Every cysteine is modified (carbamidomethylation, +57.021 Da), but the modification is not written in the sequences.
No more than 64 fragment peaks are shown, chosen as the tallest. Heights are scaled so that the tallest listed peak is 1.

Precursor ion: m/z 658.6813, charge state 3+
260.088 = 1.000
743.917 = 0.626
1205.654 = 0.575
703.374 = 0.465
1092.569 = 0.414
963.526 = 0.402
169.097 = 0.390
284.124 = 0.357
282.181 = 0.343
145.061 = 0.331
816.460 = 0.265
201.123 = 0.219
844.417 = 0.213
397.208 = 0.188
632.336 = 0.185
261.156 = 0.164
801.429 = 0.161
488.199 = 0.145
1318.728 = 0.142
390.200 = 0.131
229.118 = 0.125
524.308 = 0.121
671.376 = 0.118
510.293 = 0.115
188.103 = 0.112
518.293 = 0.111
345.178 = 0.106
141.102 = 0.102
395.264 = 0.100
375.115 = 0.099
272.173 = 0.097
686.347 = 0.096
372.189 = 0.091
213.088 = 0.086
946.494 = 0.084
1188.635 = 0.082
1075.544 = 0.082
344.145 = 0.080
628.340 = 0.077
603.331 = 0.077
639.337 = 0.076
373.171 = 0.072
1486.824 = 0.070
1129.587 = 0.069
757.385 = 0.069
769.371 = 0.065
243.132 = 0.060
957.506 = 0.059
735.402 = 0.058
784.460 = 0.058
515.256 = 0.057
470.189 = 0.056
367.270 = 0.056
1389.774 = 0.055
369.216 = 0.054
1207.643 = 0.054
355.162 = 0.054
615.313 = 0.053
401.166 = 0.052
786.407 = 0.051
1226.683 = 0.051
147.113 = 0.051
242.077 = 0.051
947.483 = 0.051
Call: SGDLDPAILEFIANKENK - near certain, 99%
PTMs: none
Elemental formula: C87H140N22O30
Monoisotopic mass: 1973.0106 Da
Precursor mass error: +5.8 ppm
Intensity explained: 86%
Protein: Acetate kinase (ackA, B0M9X0)
Position in protein: 243-260
Species: Anaerostipes caccae
Order not fixed by the main ion series: S1-G2
Annotation: 141.102 -> int PA-28, 145.061 -> b2, 147.113 -> y1, 169.097 -> int PA, 201.123 -> int DL-28, 213.088 -> int DP, 229.118 -> int DL, 242.077 -> b3-18, 243.132 -> int LE, 260.088 -> b3, 261.156 -> y2, 282.181 -> int PAI, 284.124 -> int DPA, 344.145 -> int DLD, 345.178 -> a4, 355.162 -> b4-18, 372.189 -> y3-18, 373.171 -> b4, 390.200 -> y3, 395.264 -> int PAIL, 397.208 -> int LDPA, 401.166 -> int GDLD, 470.189 -> b5-18, 488.199 -> b5, 518.293 -> y4, 524.308 -> int PAILE, 603.331 -> y10^2, 615.313 -> y5-17, 632.336 -> y5, 671.376 -> int PAILEF, 686.347 -> y6-17, 703.374 -> y6, 735.402 -> y13-17^2, 743.917 -> y13^2, 769.371 -> b8, 801.429 -> y14^2, 816.460 -> y7, 946.494 -> y8-17, 963.526 -> y8, 1075.544 -> y9-17, 1092.569 -> y9, 1188.635 -> y10-17, 1205.654 -> y10, 1318.728 -> y11, 1389.774 -> y12, 1486.824 -> y13

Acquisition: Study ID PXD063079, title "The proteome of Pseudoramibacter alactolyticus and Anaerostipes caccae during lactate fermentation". Species in the dataset: Anaerostipes caccae and Pseudoramibacter alactolyticus. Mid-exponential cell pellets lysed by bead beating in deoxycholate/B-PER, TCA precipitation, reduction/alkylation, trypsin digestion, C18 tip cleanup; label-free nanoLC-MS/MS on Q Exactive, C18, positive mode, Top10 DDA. Sample details: material: cells; time: mid-exponential phase. Proteolytic enzyme: trypsin. The spectra come from Q Exactive, and fragmentation was by HCD.